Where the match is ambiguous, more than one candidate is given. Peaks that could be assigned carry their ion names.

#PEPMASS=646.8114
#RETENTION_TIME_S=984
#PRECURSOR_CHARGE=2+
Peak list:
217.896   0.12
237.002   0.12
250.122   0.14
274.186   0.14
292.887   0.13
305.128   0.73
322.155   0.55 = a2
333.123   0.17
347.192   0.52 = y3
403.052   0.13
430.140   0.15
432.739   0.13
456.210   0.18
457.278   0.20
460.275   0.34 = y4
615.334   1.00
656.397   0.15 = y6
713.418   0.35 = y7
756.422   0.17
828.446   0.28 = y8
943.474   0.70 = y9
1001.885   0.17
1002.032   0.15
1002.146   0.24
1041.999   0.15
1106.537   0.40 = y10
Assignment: WYDDGPVIAEK
Chance of being right: 99%
Modifications: none
Error: -0.2 ppm
Explained intensity: 44%
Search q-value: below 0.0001
From protein: Small ribosomal subunit protein uS3 (rpsC, Q8KAH8)
Taxon: Chlorobaculum tepidum
Order taken from the database: P6-V7, A9-K11

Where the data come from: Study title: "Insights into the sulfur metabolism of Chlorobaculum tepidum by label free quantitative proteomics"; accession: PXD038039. The sample derives from Chlorobaculum tepidum TLS. Sample conditions: material: whole cell lysate; time: 20 hours post incubation. Enzyme used for proteolysis: trypsin. Method used for fragmentation: HCD.